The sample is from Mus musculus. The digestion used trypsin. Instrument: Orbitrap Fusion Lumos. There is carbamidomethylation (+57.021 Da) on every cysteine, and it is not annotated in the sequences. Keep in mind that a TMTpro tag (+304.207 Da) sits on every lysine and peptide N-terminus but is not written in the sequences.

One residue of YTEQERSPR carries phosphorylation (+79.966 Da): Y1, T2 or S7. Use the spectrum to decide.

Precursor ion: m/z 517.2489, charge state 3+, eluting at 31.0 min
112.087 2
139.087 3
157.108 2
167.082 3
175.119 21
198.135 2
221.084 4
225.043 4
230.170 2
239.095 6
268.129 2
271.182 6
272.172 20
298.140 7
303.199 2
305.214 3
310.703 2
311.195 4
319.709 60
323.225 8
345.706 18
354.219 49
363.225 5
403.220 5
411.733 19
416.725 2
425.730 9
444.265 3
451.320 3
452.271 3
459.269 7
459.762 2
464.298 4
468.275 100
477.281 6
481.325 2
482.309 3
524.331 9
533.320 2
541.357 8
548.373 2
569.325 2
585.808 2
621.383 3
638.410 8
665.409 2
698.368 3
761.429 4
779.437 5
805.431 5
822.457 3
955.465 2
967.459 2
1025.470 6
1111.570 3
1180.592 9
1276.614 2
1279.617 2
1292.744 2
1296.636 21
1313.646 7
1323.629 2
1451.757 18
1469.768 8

Answer: S7 (YTEQERS(ph)PR). Modification at S7 explains y4++ at 298.140, b3 at 698.368 and b6 at 1111.570; modification at T2 does not. Placement on S7 fits y4++ at 298.140, b1 at 468.275 and b3 at 698.368; placement on Y1 does not.

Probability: 0.99
Fragment annotation: {"468.28": "b1", "175.12": "y1", "272.17": "y2", "1180.59": "b7-H3PO4", "298.14": "y4++", "305.21": "cleaved tag", "698.37": "b3", "1111.57": "b6", "569.33": "b2", "112.09": "imm R-NH3", "955.47": "b5", "157.11": "y1-H2O"}